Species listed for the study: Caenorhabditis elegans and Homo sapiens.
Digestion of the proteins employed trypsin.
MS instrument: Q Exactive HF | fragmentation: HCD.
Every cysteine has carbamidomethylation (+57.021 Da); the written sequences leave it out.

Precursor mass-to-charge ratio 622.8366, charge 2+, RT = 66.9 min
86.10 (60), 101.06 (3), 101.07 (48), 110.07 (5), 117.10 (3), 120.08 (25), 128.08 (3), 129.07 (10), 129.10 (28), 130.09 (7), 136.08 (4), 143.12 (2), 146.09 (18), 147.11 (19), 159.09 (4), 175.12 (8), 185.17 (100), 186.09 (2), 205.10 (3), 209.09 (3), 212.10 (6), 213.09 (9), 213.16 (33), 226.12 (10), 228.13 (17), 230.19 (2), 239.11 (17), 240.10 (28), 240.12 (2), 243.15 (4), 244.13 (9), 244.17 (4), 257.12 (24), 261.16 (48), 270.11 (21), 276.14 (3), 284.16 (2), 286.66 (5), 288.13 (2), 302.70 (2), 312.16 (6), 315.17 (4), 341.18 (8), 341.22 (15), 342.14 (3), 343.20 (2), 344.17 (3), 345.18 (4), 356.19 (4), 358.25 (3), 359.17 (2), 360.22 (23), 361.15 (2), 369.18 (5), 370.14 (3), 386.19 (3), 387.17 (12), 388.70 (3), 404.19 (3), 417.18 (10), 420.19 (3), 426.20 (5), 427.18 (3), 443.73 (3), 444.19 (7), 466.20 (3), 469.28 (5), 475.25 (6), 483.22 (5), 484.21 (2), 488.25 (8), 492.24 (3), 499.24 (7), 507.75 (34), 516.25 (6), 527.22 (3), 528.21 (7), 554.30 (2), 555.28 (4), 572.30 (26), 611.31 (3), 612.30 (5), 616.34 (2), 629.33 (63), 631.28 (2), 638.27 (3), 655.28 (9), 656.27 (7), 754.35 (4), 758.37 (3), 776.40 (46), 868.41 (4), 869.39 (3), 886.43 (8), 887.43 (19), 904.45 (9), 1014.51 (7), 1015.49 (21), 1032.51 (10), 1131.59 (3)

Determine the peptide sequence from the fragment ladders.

The neutral mass is 1243.659 Da for the 2+ precursor at m/z 622.8366.

y series, read from the C-terminus, beginning at water plus a proton (19.018):
y1 147.11: +128.09 = K
y2 261.16: +114.05 = N
y3 360.22: +99.06 = V
y4 475.25: +115.03 = D
y5 572.30: +97.05 = P
y6 629.33: +57.03 = G
y7 776.40: +147.07 = F
y8 904.45: +128.05 = Q
y9 1032.51: +128.06 = Q
y10 1131.59: +99.08 = V
From the end of the y ladder to the whole peptide (MH+): 113.08 = L/I

From a start of one proton (1.007), the b ions read from the N-terminal end:
b2 213.16: +212.15 = tentatively L/I + V, order unknown
b3 341.22: +128.06 = Q
b4 469.28: +128.06 = Q
b5 616.34: +147.06 = F

The matched peptide is LVQQFGPDVNK, calculated mass 1243.656 Da. The ladders do not distinguish L from I.

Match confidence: confident
Assigned peaks: immonium L/I (86.10), immonium Q (101.07), immonium F (120.08), y1-H2O (129.10), y1-NH3 (130.09), y1 (147.11), a2 (185.17), internal-FG (205.10), internal-PD (213.09), b2 (213.16), internal-VQ (228.13), y2-H2O (243.15), y2-NH3 (244.13), internal-QQ (257.12), y2 (261.16), internal-GPD (270.11), internal-QF (276.14), y5^2 (286.66), internal-PDV (312.16), y6^2 (315.17), b3 (341.22), y3-NH3 (343.20), internal-VQQ (356.19), y3 (360.22), internal-GPDV (369.18), y7^2 (388.70), internal-QQF (404.19), internal-FGPD (417.18), internal-PDVN (426.20), y8-H2O^2 (443.73), b4 (469.28), y4 (475.25), y9-H2O^2 (507.75), y5-H2O (554.30), y5-NH3 (555.28), y5 (572.30), y6-H2O (611.31), y6-NH3 (612.30), b5 (616.34), y6 (629.33), y7 (776.40), b8-NH3 (868.41), y8-H2O (886.43), y8-NH3 (887.43), y8 (904.45), y9-H2O (1014.51), y9-NH3 (1015.49), y9 (1032.51), y10 (1131.59)